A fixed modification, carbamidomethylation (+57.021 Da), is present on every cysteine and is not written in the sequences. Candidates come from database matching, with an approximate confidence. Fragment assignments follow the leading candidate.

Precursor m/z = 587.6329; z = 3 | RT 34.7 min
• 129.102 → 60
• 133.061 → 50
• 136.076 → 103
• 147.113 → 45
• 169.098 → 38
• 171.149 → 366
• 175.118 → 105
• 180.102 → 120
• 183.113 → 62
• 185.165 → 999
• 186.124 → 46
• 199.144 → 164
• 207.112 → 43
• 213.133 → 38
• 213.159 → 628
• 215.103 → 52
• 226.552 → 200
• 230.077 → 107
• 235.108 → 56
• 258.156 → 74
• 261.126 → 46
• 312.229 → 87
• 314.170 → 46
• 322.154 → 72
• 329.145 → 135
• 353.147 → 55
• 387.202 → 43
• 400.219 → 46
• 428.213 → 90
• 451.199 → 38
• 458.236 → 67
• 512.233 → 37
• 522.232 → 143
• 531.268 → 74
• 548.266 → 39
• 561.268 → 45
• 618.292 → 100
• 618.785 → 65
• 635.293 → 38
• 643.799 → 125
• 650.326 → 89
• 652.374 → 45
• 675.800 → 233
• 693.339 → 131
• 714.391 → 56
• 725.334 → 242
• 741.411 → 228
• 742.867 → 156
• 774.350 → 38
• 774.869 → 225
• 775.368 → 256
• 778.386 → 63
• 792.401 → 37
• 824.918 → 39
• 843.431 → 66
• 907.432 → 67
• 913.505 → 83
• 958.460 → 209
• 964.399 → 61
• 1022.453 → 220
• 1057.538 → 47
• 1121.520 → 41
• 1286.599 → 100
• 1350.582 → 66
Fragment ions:
175.118  y1
322.154  y2
451.199  y3
522.232  y4
650.326  y5
778.386  y6
907.432  y7
1022.453  y8
1121.520  y9
561.268  y9²⁺
618.292  y10²⁺
1350.582  y11
675.800  y11²⁺
725.334  y12²⁺
774.869  y13²⁺
213.159  b2
312.229  b3
258.156  y2-CH4SO
458.236  y4-CH4SO
714.391  y6-CH4SO
843.431  y7-CH4SO
958.460  y8-CH4SO
1286.599  y11-CH4SO
643.799  y11-CH4SO²⁺
693.339  y12-CH4SO²⁺
742.867  y13-CH4SO²⁺
185.165  a2
171.149  internal VV-CO
199.144  internal VV
215.103  internal VD
230.077  internal DN
314.170  internal VVD
329.145  internal VDN
428.213  internal VVDN
775.368  y13²⁺ 13C
Best candidate: IVVVDNVDEQKAEM(ox)R, probability 99%
Modifications: oxidation on M14; Calculated mass: 1759.8774 Da; Explained intensity: 75%; Backbone bonds with an ion: 13 of 14; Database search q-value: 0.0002

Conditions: Derived from Fervidobacterium changbaicum. Sample details: strain: CBS-1; genome: CP026721. Protease for the digest: trypsin. The instrument was Orbitrap Exploris 480.